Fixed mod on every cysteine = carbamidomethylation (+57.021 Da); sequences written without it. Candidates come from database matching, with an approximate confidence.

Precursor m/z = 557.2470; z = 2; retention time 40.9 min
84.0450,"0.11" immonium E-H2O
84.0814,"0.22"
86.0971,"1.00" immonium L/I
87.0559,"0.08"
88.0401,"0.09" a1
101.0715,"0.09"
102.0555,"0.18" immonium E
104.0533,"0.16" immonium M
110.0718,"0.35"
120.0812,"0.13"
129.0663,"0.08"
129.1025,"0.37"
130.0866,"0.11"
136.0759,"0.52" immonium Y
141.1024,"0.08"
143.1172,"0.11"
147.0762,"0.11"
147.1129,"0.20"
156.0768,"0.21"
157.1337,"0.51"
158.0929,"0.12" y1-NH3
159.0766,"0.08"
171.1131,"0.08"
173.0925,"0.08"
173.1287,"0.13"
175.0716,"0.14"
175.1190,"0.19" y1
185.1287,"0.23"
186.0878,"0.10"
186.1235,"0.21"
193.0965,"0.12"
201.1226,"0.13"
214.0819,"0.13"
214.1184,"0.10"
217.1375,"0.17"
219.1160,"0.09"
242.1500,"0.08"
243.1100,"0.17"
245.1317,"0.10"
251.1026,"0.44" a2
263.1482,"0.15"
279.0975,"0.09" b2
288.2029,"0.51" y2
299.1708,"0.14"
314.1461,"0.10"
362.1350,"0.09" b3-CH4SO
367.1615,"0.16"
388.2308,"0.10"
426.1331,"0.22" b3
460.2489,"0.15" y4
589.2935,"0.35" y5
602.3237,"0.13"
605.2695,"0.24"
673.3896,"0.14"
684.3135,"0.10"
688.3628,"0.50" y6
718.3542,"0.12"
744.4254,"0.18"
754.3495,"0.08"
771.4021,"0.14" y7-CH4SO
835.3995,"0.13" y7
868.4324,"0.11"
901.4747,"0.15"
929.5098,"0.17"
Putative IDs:
* DYM[+15.9949]VEGDLR (0.99)
Formula: C46H72N12O18S | Error: -1.2 ppm | Cleavages seen: 6 of 8 | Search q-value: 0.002 | Source protein: Small ribosomal subunit protein uS13 (rpsM, A0A3G8M672) | Residues: 63-71 | Order not fixed by the main ion series: D1-Y2, G6-D7

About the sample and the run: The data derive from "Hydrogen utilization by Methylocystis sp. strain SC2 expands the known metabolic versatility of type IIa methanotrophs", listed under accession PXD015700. The sample was sourced from Methylocystis hydrogenophila. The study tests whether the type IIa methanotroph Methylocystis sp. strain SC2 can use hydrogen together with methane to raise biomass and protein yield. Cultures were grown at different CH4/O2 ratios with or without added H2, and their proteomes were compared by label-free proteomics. Recorded for this sample: strain: SC2; material: cells. Proteolysis: trypsin. The mass spectrometer used for acquisition was Q Exactive.